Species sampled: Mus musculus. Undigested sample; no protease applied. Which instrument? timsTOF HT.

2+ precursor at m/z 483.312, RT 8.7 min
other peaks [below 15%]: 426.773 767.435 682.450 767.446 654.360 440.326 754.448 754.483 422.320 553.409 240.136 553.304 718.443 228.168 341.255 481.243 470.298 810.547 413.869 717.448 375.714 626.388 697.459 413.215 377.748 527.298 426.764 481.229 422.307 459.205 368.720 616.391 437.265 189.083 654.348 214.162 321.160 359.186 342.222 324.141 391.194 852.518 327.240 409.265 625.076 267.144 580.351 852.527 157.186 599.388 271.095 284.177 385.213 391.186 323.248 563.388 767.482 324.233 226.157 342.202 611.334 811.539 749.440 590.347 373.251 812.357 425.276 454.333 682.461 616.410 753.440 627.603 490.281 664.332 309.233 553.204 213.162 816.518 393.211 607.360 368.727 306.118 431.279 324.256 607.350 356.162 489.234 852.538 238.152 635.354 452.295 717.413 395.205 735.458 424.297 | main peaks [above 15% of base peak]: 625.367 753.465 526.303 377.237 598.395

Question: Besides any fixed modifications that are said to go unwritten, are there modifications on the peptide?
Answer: No, none to report.

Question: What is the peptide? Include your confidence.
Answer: LVKVLEKH [99%]

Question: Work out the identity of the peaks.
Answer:
- y2 +KH, 284.177
- y3 +E, 413.215
- y4 +L, 526.303
- y5 +V, 625.367
- y6 +K, 753.465
- y6++, 377.237
- y7 +V, 852.527
- y7++, 426.773
- b2 +LV, 213.162
- b3 +K, 341.255
- b4 +V, 440.326
- b5 +L, 553.409
- b6 +E, 682.450
- b7 +K, 810.547
- y2-NH3, 267.144
- y3-H2O, 395.205
- y5-H2O, 607.360
- y6-H2O, 735.458
- y6-NH3++, 368.720
- b3-H2O, 323.248
- b3-NH3, 324.233
- b4-H2O, 422.307
- internal VKV, 327.240
- internal VLE, 342.202
- internal KVLE, 470.298

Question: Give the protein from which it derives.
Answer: Heat shock protein 75 kDa, mitochondrial (Trap1, Q9CQN1), residues 699 to 706.